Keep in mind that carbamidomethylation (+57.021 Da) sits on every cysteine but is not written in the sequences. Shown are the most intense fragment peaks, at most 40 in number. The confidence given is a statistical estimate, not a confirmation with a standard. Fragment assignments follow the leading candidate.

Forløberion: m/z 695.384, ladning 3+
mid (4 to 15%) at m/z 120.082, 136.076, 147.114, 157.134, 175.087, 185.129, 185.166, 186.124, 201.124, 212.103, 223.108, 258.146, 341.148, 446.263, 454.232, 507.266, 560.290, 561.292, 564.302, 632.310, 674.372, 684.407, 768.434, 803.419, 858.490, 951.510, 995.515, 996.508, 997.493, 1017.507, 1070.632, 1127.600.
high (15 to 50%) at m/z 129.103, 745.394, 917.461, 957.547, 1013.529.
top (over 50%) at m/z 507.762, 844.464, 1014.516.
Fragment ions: 147.114 = y1+ +K | 446.263 = y4+ +GLQ(deam) | 561.292 = y5+ +D | 674.372 = y6+ +I | 803.419 = y7+ +E | 917.461 = y8+ +N | 1014.516 = y9+ +P | 507.762 = y9++ | 1127.600 = y10+ +L | 564.302 = y10++ | 186.124 = b2+ +GK | 632.310 = b6+ | 745.394 = b7+ +I | 844.464 = b8+ +V | 957.547 = b9+ +L | 1070.632 = b10+ +L | 129.103 = y1-H2O+ | 258.146 = y2-H2O+ | 996.508 = y9-H2O+ | 997.493 = y9-NH3+ | 201.124 = int LS | 212.103 = int PN | 341.148 = int PNE | 454.232 = int LPNE
Match: GKDLSMIVLLPNEIDGLQ(deam)K - 99%
Molecular formula: C92H158N22O30S
Calculated mass: 2083.1235 Da
Explained intensity: 76%
Bond coverage: 12 of 18

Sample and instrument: Sample origin: Homo sapiens. The digestion used trypsin. The experiment used HCD for fragmentation.